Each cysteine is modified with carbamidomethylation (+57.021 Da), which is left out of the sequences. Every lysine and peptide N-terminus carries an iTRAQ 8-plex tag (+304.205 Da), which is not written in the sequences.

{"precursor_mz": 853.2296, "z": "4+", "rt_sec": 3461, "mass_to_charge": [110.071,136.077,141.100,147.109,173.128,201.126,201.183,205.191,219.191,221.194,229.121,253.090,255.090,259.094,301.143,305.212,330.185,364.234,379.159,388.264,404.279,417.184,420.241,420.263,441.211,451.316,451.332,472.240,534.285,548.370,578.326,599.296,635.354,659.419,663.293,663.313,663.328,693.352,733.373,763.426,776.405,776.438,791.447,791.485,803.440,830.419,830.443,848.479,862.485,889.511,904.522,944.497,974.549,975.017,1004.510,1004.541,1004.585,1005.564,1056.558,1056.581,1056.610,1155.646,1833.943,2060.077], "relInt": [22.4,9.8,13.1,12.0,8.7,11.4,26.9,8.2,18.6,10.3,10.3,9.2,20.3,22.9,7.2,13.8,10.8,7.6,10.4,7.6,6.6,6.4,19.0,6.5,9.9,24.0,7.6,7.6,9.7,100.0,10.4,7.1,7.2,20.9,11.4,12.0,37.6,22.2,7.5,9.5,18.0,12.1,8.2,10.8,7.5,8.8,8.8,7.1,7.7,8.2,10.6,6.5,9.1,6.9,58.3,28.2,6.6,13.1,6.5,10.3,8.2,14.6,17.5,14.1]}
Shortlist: {"DNEILDPPVANVDHLLVLFSLDQPK": "90%"}
Modifications: only the fixed ones
Chemical formula: C141[13C]14H249N37[15N]2O46
Monoisotopic mass: 3408.8754 Da
Precursor mass error: +4.1 ppm
Share of listed intensity explained: 41%
Backbone bonds with an ion: 11 of 24
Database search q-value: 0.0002
Observed mass: 3408.889 Da
Residues whose order the peaks leave open: P7-H14, V17-L21, D22-Q23
Fragment matches: {"y2": 548.370, "b6": 1004.510, "b3": 663.328, "y1": 451.316, "imm H": 110.071, "b1": 420.241, "b4": 776.405, "b14": 1833.943, "b16": 2060.077, "tag ion": 305.212, "internal PPVANV": 578.326, "b2": 534.285, "y6-NH3": 974.549, "b5": 889.511, "y4": 791.447, "internal HLL": 364.234}

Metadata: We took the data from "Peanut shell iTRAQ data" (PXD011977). The sample was prepared from Arachis hypogaea. Sample details: run type: fraction series; material: shell; extract: high-pH reversed-phase peptide fraction; itraq channels: mixed treatment conditions. The protease here was trypsin. Instrument for these spectra: TripleTOF 5600.